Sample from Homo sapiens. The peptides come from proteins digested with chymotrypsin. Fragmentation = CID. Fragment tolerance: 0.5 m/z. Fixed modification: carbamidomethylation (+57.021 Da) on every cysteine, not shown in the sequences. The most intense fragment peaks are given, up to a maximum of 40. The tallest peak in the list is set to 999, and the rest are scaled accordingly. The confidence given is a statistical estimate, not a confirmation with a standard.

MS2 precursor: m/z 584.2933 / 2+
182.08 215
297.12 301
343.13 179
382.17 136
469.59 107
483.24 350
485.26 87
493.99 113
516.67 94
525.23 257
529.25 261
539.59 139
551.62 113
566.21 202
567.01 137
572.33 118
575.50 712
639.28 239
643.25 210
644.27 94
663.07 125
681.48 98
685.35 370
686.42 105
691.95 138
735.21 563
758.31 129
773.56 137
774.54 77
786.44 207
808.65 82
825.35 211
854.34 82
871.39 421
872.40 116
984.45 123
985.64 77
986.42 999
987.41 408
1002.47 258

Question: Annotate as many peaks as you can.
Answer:
382.17 → y3
483.24 → y4
485.26 → b4
572.33 → b5
575.50 → prec-H2O^2
685.35 → b6
686.42 → b6 M+1
786.44 → b7
984.45 → b9-H2O
985.64 → b9-H2O M+1
1002.47 → b9

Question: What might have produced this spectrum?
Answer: LIEESLTSEF
Chance of being right: 99%